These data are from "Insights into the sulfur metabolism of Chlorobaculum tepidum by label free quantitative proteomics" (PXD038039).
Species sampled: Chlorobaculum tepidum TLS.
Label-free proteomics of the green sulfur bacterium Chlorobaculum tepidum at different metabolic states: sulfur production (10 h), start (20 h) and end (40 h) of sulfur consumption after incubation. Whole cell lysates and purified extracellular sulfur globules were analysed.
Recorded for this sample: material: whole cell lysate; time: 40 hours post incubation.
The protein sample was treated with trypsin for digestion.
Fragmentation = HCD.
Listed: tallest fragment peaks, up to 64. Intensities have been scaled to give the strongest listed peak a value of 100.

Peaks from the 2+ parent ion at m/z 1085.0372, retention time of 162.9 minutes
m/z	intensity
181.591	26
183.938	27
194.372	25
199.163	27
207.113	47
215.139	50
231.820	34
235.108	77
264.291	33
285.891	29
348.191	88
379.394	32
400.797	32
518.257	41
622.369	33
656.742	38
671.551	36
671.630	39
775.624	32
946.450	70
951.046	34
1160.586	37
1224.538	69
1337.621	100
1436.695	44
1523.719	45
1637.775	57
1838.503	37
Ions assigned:
518.257  y_4
946.450  y_8
1224.538  y_10 +YD
1337.621  y_11 +I
1436.695  y_12 +V
1523.719  y_13 +S
1637.775  y_14 +N
235.108  b_2 +AY
348.191  b_3 +L
207.113  a_2
ID: AYLALNSVIYDAELDEVDR, 99%
Molecular formula: C96H149N23O34
Calculated mass: 2168.0637 Da
Cleavages seen: 9 of 18
Protein match: Collagenase (prtC, Q8KB99)